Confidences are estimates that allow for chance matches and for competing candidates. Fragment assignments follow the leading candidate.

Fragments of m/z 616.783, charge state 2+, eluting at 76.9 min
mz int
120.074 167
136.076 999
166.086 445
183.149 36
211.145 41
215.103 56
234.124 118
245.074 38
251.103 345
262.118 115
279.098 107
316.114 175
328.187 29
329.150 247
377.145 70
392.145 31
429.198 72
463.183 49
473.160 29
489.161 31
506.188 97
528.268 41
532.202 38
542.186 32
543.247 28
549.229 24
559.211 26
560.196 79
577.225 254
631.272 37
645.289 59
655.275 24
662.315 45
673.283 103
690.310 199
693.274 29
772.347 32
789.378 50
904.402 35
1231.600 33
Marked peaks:
* 166.086 = y1
* 329.150 = y2
* 543.247 = y4
* 262.118 = b2
* 377.145 = b3
* 506.188 = b4
* 577.225 = b5
* 690.310 = b6
* 789.378 = b7
* 904.402 = b8
* 489.161 = b4-NH3
* 559.211 = b5-H2O
* 560.196 = b5-NH3
* 673.283 = b6-NH3
* 772.347 = b7-NH3
* 234.124 = a2
* 549.229 = a5
* 662.315 = a6
* 215.103 = VD internal
* 251.103 = DY-CO internal
* 279.098 = DY internal
* 316.114 = DEA internal
* 328.187 = LVD internal
* 392.145 = FDE internal
* 429.198 = DEAL internal
* 463.183 = FDEA internal
* 136.076 = immonium Y
Suggested sequence: NFDEALVDYF - 0.99
Formula: C58H77N11O19
Matched intensity: 86%
Backbone bonds with an ion: 8 of 9
Protein's organism: Homo sapiens
Measured neutral mass: 1231.551 Da
Order not fixed by the main ion series: N1-F2

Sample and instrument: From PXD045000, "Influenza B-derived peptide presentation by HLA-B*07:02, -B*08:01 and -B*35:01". Sample from Homo sapiens. The sample: strain: C1R.B*35:01; material: B-lymphoblastoid cells; genotype: transfected with HLA-B*35:01; treatment: uninfected; extract: HLA class I peptides immunopurified with W6/32 antibody; fraction: pool 2. Protease treatment was omitted before the peptides were measured. MS used: Q Exactive.